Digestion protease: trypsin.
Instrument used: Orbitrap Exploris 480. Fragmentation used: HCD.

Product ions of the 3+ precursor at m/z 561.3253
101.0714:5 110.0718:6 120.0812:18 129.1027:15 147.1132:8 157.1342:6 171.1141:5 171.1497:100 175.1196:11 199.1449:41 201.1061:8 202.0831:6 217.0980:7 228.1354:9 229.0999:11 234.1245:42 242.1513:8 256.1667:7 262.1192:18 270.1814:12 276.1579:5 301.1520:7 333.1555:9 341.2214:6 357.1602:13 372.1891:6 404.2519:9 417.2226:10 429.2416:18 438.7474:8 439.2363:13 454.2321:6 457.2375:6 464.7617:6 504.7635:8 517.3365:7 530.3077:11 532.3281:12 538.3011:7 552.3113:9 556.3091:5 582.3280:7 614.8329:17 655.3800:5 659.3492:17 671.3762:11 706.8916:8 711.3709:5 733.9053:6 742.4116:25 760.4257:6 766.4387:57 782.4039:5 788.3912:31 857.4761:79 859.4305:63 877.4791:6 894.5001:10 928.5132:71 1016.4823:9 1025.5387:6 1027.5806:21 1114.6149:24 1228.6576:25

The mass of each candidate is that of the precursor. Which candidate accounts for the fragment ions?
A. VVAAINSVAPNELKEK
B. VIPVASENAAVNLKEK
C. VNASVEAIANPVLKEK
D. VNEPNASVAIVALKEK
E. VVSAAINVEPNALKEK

Final answer: A, VVAAINSVAPNELKEK.

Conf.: almost certain
Ions assigned:
y1-H2O: 129.1027
y1: 147.1132
internal-VA: 171.1141
a2: 171.1497
b2: 199.1449
internal-NS: 202.0831
internal-IN: 228.1354
internal-VAA: 242.1513
internal-AAI: 256.1667
b3: 270.1814
y2: 276.1579
internal-NSV: 301.1520
b4: 341.2214
internal-NSVA: 372.1891
y3: 404.2519
y7++: 429.2416
internal-PNEL: 454.2321
y8++: 464.7617
y4: 517.3365
internal-PNELK: 582.3280
y11++: 614.8329
b7: 655.3800
y12++: 671.3762
y13++: 706.8916
internal-PNELKE: 711.3709
y14-NH3++: 733.9053
y14++: 742.4116
y6: 760.4257
y7: 857.4761
y8: 928.5132
y9: 1027.5806
y10: 1114.6149
y11: 1228.6576
Probably co-isolated: NFAEEIQNR [z=2] - y1 175.1196, b2 262.1192, b3 333.1555, y3 417.2226, y4 530.3077, y5 659.3492, y6 788.3912, y7 859.4305